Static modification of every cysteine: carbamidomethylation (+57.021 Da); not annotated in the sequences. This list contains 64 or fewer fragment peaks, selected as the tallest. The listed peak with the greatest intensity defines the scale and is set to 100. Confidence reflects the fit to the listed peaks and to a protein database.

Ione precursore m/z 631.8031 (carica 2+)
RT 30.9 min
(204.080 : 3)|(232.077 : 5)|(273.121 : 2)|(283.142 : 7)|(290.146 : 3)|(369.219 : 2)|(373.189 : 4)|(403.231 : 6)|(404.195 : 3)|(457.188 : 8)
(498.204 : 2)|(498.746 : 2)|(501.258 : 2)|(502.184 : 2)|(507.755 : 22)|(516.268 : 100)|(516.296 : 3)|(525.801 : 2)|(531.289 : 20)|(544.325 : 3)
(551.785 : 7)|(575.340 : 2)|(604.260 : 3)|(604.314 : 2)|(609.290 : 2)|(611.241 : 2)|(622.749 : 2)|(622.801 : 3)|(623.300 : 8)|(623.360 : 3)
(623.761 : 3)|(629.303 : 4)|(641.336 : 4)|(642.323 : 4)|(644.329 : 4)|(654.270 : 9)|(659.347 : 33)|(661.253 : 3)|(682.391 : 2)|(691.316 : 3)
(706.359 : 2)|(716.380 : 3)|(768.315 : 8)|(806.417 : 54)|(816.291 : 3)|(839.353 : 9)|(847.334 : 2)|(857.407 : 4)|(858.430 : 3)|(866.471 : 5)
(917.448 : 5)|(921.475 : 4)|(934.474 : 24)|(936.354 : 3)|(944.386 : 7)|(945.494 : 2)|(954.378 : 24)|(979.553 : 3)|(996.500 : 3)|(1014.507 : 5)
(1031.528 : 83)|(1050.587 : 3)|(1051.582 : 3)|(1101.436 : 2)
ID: CAPQFQQLDR [99%]
Elemental formula: C53H83N17O17S; Precursor mass error: +3.4 ppm; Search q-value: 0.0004; Measured neutral mass: 1261.592 Da; Stretches of unproven order: D9-R10
Fragment annotation:
204.08	a(2)+
232.08	b(2)+
273.12	y(2)-NH3+
290.15	y(2)+
373.19	int PQF
403.23	y(3)+
404.20	int QFQ
457.19	b(4)+
507.76	y(8)-NH3++
516.27	y(8)++
531.29	y(4)+
551.79	y(9)++
604.26	b(5)+
622.80	p-H2O++
629.30	int PQFQQ
641.34	y(5)-H2O+
642.32	y(5)-NH3+
659.35	y(5)+
806.42	y(6)+
917.45	y(7)-NH3+
934.47	y(7)+
1014.51	y(8)-NH3+
1031.53	y(8)+

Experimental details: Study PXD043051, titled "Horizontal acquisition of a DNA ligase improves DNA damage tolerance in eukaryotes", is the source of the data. The sample derives from Adineta vaga. Protease for the digest: trypsin. Source instrument: timsTOF Pro.